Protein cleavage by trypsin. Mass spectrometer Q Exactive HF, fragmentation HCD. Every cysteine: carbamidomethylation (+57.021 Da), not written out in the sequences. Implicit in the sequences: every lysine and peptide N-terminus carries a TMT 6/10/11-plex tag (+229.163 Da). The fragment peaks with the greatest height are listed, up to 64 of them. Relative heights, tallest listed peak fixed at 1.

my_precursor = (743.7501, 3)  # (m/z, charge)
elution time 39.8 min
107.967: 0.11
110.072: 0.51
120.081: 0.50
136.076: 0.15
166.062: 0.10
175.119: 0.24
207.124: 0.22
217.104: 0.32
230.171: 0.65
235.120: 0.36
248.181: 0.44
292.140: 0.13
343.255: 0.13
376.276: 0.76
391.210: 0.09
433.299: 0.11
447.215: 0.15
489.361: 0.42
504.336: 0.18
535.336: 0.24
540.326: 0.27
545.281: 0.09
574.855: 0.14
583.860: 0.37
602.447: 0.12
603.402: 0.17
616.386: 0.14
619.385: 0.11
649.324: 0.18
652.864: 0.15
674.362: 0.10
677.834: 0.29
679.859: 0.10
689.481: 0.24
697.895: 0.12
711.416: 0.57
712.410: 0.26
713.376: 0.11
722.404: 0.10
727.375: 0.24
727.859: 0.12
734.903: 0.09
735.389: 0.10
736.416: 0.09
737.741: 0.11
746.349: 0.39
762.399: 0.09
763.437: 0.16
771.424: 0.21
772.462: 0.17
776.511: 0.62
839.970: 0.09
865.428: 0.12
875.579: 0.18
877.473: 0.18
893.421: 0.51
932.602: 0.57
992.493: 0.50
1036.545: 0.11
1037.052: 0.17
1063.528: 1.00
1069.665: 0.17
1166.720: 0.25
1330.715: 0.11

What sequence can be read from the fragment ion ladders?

The precursor has m/z 743.7501 and charge 3+, which gives a neutral mass of 2228.228 Da.

y series, C-terminal end first, starting from the mass of water plus a proton (19.018):
y1 376.276: +357.258 = K(+229.16)
y2 489.361: +113.085 = L/I
y3 602.447: +113.086 = L/I
y4 689.481: +87.034 = S
y5 776.511: +87.030 = S
y6 875.579: +99.068 = V
y7 932.602: +57.023 = G
y8 1069.665: +137.063 = H
y9 1166.720: +97.055 = P
From the end of the y ladder to the whole peptide (MH+): 1062.52 = residues left unassigned

b ions in order from the N-terminus, measured from a proton (1.007):
b? 545.281: +544.274 = possibly E + W, after taking off the terminal +229.16 (order not shown)
b? 746.349: +201.068 = possibly N + S (order not shown)
b? 893.421: +147.072 = F
b? 992.493: +99.072 = V
b? 1063.528: +71.035 = A

Partial sequence: {544.274}{201.068}FVAPHGVSSLLK. L is written for L/I.

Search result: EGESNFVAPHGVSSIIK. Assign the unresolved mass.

The gap of 544.274 is (+229.16)-EGE, calculated 544.270.
The gap of 201.068 is SN, calculated 201.075.
Whole peptide: calculated 2228.221 Da, measured 2228.228.

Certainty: 99%
What each peak is: 376.276 y1; 489.361 y2; 602.447 y3; 689.481 y4; 776.511 y5; 875.579 y6; 932.602 y7; 1069.665 y8; 535.336 y8^2+; 1166.720 y9; 583.860 y9^2+; 619.385 y10^2+; 545.281 b3; 746.349 b5; 893.421 b6; 992.493 b7; 1063.528 b8; 649.324 b10^2+; 677.834 b11^2+; 727.375 b12^2+; 574.855 y9-H2O^2+; 865.428 a6; 737.741 precursor-H2O^3+; 207.124 internal-PH-CO; 235.120 internal-PH; 292.140 internal-PHG; 391.210 internal-PHGV; 110.072 H immonium; 120.081 F immonium; 230.171 cleaved tag